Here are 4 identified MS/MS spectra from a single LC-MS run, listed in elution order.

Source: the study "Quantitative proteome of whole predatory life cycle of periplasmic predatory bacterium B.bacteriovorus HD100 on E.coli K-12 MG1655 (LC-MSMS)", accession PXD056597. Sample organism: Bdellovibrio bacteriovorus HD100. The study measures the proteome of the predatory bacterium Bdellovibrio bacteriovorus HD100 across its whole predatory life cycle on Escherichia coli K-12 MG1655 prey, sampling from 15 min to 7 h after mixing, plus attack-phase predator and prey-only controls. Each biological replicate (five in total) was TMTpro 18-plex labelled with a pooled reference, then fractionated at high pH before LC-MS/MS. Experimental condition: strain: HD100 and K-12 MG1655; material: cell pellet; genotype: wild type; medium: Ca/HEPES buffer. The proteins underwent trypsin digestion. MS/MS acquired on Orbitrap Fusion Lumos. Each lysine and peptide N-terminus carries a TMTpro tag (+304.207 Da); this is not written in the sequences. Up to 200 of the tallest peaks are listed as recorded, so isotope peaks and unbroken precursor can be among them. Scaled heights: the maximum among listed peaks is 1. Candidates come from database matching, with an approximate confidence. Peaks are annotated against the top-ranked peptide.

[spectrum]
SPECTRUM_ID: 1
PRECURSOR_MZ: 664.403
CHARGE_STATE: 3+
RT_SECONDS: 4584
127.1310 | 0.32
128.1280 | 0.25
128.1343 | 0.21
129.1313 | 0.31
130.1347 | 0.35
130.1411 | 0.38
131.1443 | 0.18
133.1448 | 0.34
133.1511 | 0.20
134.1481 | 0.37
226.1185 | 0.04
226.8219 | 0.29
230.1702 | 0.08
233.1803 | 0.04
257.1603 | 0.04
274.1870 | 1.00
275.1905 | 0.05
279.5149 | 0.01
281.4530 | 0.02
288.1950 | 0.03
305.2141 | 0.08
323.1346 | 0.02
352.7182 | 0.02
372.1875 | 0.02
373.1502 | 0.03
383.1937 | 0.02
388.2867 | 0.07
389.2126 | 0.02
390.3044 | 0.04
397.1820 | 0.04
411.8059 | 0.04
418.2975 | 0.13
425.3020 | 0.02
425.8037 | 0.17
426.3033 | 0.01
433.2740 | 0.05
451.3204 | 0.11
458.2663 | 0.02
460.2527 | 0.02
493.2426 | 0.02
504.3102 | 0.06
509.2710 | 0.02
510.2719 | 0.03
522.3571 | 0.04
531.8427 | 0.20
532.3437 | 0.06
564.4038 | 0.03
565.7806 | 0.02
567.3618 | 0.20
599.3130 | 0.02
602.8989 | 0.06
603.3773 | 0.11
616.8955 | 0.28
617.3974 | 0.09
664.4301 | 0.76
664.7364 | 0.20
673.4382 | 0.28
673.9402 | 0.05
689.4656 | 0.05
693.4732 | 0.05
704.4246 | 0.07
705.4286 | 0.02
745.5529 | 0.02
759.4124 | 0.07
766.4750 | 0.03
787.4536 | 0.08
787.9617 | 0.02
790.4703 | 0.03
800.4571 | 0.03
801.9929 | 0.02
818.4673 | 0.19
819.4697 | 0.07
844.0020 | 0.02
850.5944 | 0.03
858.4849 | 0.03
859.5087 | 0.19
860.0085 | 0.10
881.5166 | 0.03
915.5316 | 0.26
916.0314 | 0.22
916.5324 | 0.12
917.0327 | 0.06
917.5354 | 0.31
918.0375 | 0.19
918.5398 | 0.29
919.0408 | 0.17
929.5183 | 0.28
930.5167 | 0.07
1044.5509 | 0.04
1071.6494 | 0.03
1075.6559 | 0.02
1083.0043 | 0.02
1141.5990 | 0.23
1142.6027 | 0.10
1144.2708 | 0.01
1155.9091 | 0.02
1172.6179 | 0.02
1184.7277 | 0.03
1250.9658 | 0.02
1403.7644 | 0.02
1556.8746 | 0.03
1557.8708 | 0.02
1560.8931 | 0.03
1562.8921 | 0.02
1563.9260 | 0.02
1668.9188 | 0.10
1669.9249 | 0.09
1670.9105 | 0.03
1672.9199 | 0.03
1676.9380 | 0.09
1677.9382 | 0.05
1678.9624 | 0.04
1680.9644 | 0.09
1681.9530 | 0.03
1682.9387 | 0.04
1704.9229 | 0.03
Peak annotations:
274.1870 y2 +VR
389.2126 y3 +D
460.2527 y4 +A
759.4124 y6 +IW
858.4849 y7 +V
929.5183 y8 +A
1044.5509 y9 +D
1141.5990 y10 +P
787.4536 y11++ +K
418.2975 b1 +L
850.5944 b2 +K
425.8037 b2++
531.8427 b4++ +PD
567.3618 b5++ +A
616.8955 b6++ +V
673.4382 b7++ +I
766.4750 b8++ +W
801.9929 b9++ +A
859.5087 b10++ +D
257.1603 y2-NH3
372.1875 y3-NH3
1556.8746 y11-NH3
390.3044 a1
373.1502 WAD internal
383.1937 PDAV internal
305.2141 intact tag
127.1310 reporter ion
128.1280 reporter ion
128.1343 reporter ion
129.1313 reporter ion
130.1347 reporter ion
130.1411 reporter ion
131.1443 reporter ion
133.1448 reporter ion
133.1511 reporter ion
134.1481 reporter ion
275.1905 y2 iso1
426.3033 b2++ iso1
532.3437 b4++ iso1
617.3974 b6++ iso1
673.9402 b7++ iso1
787.9617 y11++ iso1
860.0085 b10++ iso1
930.5167 y8 iso1
1142.6027 y10 iso1
1557.8708 y11-NH3 iso1
Possible sequences:
  LKPDAVIWADVR (prob. 0.99)
Monoisotopic mass: 1990.1861 Da; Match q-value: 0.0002; Precursor neutral mass: 1990.187 Da; Residues whose order the peaks leave open: V11-R12

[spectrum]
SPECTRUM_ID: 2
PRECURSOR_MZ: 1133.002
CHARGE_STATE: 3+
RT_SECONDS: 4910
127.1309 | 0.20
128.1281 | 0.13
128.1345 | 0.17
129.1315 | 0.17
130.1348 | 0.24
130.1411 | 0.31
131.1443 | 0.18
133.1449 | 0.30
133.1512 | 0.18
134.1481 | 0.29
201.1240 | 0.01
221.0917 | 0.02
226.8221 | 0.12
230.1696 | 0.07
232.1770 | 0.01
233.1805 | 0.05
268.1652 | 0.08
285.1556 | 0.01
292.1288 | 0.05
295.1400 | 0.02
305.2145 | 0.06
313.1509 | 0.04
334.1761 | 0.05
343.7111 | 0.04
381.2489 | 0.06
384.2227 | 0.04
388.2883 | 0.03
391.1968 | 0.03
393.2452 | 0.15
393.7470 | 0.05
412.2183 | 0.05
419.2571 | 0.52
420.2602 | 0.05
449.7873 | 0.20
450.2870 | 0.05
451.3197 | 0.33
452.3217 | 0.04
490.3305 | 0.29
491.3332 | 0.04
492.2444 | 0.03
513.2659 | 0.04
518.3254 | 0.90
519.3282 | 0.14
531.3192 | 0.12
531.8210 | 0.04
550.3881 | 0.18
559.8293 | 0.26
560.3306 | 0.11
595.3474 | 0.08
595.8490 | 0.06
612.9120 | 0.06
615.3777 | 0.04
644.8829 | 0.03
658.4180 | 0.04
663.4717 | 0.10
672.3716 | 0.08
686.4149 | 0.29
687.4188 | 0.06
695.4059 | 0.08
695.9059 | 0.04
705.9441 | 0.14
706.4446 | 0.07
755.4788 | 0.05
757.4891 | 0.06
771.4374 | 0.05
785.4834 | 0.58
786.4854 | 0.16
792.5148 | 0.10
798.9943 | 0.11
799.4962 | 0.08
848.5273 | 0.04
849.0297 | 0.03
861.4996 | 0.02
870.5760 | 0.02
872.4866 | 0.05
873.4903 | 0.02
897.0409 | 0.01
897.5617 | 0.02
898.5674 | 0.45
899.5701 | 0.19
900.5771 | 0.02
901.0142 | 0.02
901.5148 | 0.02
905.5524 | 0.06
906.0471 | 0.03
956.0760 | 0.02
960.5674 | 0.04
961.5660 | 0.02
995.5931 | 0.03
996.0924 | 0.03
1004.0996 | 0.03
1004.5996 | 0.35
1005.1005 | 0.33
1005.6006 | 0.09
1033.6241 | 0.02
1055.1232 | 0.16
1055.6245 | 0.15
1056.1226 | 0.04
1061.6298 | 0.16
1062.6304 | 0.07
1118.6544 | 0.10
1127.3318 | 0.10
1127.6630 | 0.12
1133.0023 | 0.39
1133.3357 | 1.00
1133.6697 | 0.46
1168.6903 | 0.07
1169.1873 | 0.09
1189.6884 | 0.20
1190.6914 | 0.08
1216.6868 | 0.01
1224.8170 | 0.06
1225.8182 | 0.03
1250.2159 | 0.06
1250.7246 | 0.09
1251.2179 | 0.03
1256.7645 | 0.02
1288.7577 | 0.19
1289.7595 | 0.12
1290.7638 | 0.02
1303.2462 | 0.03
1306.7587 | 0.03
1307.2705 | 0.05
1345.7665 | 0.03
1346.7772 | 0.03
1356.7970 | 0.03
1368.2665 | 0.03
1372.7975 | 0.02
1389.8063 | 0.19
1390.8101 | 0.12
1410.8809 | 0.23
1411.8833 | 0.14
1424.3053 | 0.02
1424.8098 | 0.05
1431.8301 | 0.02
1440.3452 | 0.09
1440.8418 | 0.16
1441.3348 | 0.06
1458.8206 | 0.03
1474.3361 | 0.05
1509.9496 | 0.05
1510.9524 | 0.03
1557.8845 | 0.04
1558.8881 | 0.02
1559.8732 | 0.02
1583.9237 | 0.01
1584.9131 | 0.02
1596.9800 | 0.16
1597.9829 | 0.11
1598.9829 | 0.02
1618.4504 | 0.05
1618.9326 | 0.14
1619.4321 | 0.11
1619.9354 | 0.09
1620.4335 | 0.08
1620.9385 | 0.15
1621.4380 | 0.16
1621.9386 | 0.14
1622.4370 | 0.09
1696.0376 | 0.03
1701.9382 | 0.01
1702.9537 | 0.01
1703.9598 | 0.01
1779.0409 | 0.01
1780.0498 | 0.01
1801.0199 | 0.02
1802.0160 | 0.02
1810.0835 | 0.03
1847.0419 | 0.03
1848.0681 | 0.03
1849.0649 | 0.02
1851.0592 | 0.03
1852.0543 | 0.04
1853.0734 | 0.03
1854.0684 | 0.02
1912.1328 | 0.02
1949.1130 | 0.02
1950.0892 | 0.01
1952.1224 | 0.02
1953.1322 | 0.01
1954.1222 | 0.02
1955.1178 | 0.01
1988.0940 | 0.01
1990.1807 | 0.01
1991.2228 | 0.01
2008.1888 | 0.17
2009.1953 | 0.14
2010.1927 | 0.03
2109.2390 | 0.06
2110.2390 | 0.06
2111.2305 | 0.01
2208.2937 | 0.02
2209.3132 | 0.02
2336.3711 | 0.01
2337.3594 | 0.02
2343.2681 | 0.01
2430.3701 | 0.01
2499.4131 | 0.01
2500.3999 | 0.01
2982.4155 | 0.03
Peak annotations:
451.3197 y1 +K
550.3881 y2 +V
663.4717 y3 +I
792.5148 y4 +E
1224.8170 y5 +K
612.9120 y5++
1410.8809 y7 +GE
705.9441 y7++
1509.9496 y8 +V
755.4788 y8++
1596.9800 y9 +S
798.9943 y9++
1696.0376 y10 +V
848.5273 y10++
1810.0835 y11 +N
905.5524 y11++
956.0760 y12++ +T
2008.1888 y13 +P
1004.5996 y13++
2109.2390 y14 +T
1055.1232 y14++
2208.2937 y15 +V
2336.3711 y17 +GA
1168.6903 y17++
2499.4131 y18 +Y
1250.2159 y18++
1306.7587 y19++ +I
1440.3452 y22++ +PAV
960.5674 y22+++
419.2571 b1 +N
518.3254 b2 +V
615.3777 b3 +P
686.4149 b4 +A
785.4834 b5 +V
898.5674 b6 +I
1061.6298 b7 +Y
1118.6544 b8 +G
1189.6884 b9 +A
1288.7577 b10 +V
1389.8063 b11 +T
1701.9382 b14 +PTN
1801.0199 b15 +V
1303.2462 b20++
1424.3053 b22++ +EI
897.0409 y11-NH3++
1990.1807 y13-H2O
995.5931 y13-H2O++
1431.8301 y22-NH3++
490.3305 a2
658.4180 a4
757.4891 a5
870.5760 a6
1127.3318 parent-NH3+++
1133.0023 parent+++
201.1240 VT internal
221.0917 YG internal
268.1652 VPA internal
292.1288 YGA internal
295.1400 PTN-H2O internal
313.1509 PTN internal
334.1761 IYG internal
381.2489 PAVI internal
391.1968 YGAV internal
412.2183 PTNV internal
305.2145 intact tag
127.1309 reporter ion
128.1281 reporter ion
128.1345 reporter ion
129.1315 reporter ion
130.1348 reporter ion
130.1411 reporter ion
131.1443 reporter ion
133.1449 reporter ion
133.1512 reporter ion
134.1481 reporter ion
420.2602 b1 iso1
452.3217 y1 iso1
491.3332 a2 iso1
519.3282 b2 iso1
687.4188 b4 iso1
706.4446 y7++ iso1
786.4854 b5 iso1
799.4962 y9++ iso1
849.0297 y10++ iso1
899.5701 b6 iso1
900.5771 b6 iso2
906.0471 y11++ iso1
996.0924 y13-H2O++ iso1
1005.1005 y13++ iso1
1005.6006 y13++ iso2
1055.6245 y14++ iso1
1056.1226 y14++ iso2
1062.6304 b7 iso1
1127.6630 parent-NH3+++ iso1
1133.3357 parent+++ iso1
1133.6697 parent+++ iso2
1169.1873 y17++ iso1
1190.6914 b9 iso1
1225.8182 y5 iso1
1250.7246 y18++ iso1
1251.2179 y18++ iso2
1289.7595 b10 iso1
1290.7638 b10 iso2
1307.2705 y19++ iso1
1390.8101 b11 iso1
1411.8833 y7 iso1
1424.8098 b22++ iso1
1440.8418 y22++ iso1
1441.3348 y22++ iso2
1510.9524 y8 iso1
1597.9829 y9 iso1
1598.9829 y9 iso2
1702.9537 b14 iso1
1703.9598 b14 iso2
1802.0160 b15 iso1
2009.1953 y13 iso1
2010.1927 y13 iso2
2110.2390 y14 iso1
2111.2305 y14 iso2
2209.3132 y15 iso1
2337.3594 y17 iso1
2500.3999 y18 iso1
Possible sequences:
  NVPAVIYGAVTPTNVSVGEKEIVK (prob. 0.99)
Monoisotopic mass: 3395.9850 Da; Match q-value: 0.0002; Precursor neutral mass: 3395.984 Da; Residues whose order the peaks leave open: G18-E19

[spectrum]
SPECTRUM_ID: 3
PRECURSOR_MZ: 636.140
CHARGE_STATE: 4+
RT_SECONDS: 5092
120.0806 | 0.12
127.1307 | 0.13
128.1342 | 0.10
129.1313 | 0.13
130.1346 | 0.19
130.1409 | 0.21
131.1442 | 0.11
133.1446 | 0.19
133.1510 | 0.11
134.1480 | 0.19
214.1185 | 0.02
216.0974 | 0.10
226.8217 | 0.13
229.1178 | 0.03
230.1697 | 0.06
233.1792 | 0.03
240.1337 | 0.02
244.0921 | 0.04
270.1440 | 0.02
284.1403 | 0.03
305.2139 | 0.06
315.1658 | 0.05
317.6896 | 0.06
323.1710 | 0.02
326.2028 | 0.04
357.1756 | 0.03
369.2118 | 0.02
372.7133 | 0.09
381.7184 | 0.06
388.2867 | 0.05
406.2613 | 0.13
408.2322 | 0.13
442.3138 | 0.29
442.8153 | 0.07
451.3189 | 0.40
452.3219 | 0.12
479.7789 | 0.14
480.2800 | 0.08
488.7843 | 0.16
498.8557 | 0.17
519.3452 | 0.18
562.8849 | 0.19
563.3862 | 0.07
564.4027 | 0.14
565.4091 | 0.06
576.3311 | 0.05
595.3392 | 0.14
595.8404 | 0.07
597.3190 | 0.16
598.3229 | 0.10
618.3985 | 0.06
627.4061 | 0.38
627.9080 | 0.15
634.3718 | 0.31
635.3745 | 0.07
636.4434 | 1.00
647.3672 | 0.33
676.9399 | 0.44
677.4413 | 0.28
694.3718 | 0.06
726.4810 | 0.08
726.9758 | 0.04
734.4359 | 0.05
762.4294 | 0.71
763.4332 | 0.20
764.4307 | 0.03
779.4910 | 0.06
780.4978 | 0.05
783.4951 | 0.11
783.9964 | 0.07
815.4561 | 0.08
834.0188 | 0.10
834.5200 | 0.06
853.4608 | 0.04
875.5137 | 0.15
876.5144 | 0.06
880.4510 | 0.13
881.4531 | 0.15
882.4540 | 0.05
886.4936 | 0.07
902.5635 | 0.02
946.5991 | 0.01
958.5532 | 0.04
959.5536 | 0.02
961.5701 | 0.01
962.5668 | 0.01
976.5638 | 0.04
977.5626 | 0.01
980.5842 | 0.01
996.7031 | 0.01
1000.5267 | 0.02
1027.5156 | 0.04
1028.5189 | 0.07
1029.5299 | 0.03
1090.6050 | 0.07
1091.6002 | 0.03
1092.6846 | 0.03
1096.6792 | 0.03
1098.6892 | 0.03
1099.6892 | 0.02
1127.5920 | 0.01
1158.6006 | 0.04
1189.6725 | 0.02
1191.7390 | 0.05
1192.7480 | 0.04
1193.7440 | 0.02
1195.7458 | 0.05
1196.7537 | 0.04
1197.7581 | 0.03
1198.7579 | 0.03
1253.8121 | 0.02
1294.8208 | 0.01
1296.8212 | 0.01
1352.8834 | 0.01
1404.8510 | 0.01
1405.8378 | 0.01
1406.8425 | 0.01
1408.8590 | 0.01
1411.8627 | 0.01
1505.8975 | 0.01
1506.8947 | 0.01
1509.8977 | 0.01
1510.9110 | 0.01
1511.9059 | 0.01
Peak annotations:
451.3189 y1 +K
442.3138 y2++ +K
996.7031 y3 +I
498.8557 y3++
562.8849 y4++ +Q
1253.8121 y5 +E
627.4061 y5++
1352.8834 y6 +V
676.9399 y6++
726.4810 y7++ +V
783.4951 y8++ +N
834.0188 y9++ +T
406.2613 b1 +T
519.3452 b2 +I
634.3718 b3 +D
762.4294 b4 +Q
875.5137 b5 +I
976.5638 b6 +T
1090.6050 b7 +N
1189.6725 b8 +V
618.3985 y5-H2O++
958.5532 b6-H2O
734.4359 a4
214.1185 NV internal
216.0974 TN internal
229.1178 ID internal
244.0921 DQ internal
315.1658 TNV internal
357.1756 IDQ internal
305.2139 intact tag
127.1307 reporter ion
128.1342 reporter ion
129.1313 reporter ion
130.1346 reporter ion
130.1409 reporter ion
131.1442 reporter ion
133.1446 reporter ion
133.1510 reporter ion
134.1480 reporter ion
442.8153 y2++ iso1
452.3219 y1 iso1
563.3862 y4++ iso1
627.9080 y5++ iso1
635.3745 b3 iso1
677.4413 y6++ iso1
763.4332 b4 iso1
764.4307 b4 iso2
783.9964 y8++ iso1
834.5200 y9++ iso1
876.5144 b5 iso1
959.5536 b6-H2O iso1
977.5626 b6 iso1
1091.6002 b7 iso1
Possible sequences:
  TIDQITNVVEQIKK (prob. 0.99)
Monoisotopic mass: 2540.5359 Da; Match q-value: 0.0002; Precursor neutral mass: 2540.531 Da; Residues whose order the peaks leave open: none

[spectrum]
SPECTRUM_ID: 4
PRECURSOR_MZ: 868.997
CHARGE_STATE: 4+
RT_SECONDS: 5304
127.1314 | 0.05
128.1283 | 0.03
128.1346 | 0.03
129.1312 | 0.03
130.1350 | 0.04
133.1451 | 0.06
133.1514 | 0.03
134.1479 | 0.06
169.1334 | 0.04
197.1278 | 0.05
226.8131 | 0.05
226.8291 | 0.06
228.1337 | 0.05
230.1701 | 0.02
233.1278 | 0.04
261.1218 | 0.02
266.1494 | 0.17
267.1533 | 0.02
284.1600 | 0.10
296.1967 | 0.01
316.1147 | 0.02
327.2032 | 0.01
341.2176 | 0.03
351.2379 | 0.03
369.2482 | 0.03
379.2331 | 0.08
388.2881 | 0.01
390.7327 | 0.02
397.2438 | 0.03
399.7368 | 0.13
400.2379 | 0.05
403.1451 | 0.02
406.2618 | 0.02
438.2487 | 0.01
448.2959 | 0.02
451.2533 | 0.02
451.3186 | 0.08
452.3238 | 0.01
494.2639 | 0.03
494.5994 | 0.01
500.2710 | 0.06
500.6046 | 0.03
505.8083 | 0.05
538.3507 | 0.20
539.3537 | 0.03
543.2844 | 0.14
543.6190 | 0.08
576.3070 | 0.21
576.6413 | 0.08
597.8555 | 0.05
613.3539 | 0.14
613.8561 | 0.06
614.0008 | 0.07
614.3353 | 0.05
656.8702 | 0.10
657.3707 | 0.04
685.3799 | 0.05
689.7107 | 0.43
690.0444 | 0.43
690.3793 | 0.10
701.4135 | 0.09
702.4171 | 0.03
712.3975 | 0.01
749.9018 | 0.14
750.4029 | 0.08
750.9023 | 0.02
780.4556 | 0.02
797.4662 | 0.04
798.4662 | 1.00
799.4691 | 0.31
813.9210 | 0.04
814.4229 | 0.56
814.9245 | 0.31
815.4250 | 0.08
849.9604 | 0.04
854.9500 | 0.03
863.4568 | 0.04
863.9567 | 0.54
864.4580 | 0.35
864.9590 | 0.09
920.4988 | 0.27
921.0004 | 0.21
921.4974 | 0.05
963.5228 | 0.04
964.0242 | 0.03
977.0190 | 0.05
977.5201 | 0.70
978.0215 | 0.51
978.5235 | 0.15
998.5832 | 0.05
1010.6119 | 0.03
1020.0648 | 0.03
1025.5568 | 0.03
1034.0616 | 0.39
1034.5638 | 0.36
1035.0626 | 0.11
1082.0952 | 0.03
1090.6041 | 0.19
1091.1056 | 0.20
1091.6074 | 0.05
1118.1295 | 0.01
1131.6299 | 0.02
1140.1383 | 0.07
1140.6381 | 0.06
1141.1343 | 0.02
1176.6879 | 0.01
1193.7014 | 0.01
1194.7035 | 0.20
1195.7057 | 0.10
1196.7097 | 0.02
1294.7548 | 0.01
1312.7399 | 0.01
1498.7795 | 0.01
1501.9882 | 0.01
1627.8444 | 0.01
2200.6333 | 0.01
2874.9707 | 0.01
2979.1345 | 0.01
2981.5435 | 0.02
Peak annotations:
451.3186 y1 +K
538.3507 y2 +S
701.4135 y3 +Y
798.4662 y4 +P
399.7368 y4++
998.5832 y6 +SI
1194.7035 y8 +PV
597.8555 y8++
406.2618 b1 +T
448.2959 b3++ +GK
1010.6119 b4 +D
505.8083 b4++
613.3539 b6++ +SQ
1312.7399 b7 +S
656.8702 b7++
685.3799 b8++ +G
749.9018 b9++ +E
1627.8444 b10 +E
814.4229 b10++
863.9567 b11++ +V
920.4988 b12++ +L
977.5201 b13++ +N
1034.0616 b14++ +L
1090.6041 b15++ +L
1140.1383 b16++ +V
780.4556 y4-H2O
390.7327 y4-H2O++
1176.6879 y8-H2O
854.9500 b11-H2O++
1025.5568 b14-NH3++
1082.0952 b15-NH3++
1131.6299 b16-NH3++
169.1334 VP-CO internal
197.1278 VP internal
228.1337 LN internal
233.1278 PY-CO internal
261.1218 PY internal
266.1494 PVS-H2O internal
284.1600 PVS internal
296.1967 VPV internal
316.1147 GEE internal
327.2032 VLN internal
341.2176 LNL internal
397.2438 PVSI internal
403.1451 SGEE internal
127.1314 reporter ion
128.1283 reporter ion
128.1346 reporter ion
129.1312 reporter ion
130.1350 reporter ion
133.1451 reporter ion
133.1514 reporter ion
134.1479 reporter ion
267.1533 PVS-H2O internal iso1
400.2379 y4++ iso1
452.3238 y1 iso1
539.3537 y2 iso1
613.8561 b6++ iso1
657.3707 b7++ iso1
702.4171 y3 iso1
750.4029 b9++ iso1
750.9023 b9++ iso2
799.4691 y4 iso1
814.9245 b10++ iso1
815.4250 b10++ iso2
864.4580 b11++ iso1
864.9590 b11++ iso2
921.0004 b12++ iso1
921.4974 b12++ iso2
978.0215 b13++ iso1
978.5235 b13++ iso2
1034.5638 b14++ iso1
1035.0626 b14++ iso2
1091.1056 b15++ iso1
1091.6074 b15++ iso2
1140.6381 b16++ iso1
1141.1343 b16++ iso2
1195.7057 y8 iso1
1196.7097 y8 iso2
Possible sequences:
  TGKDSQSGEEVLNLLVPVSIPYSK (prob. 0.99)
Monoisotopic mass: 3471.9646 Da; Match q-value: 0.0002; Precursor neutral mass: 3471.959 Da; Residues whose order the peaks leave open: G2-K3, S5-Q6, P17-V18, S19-I20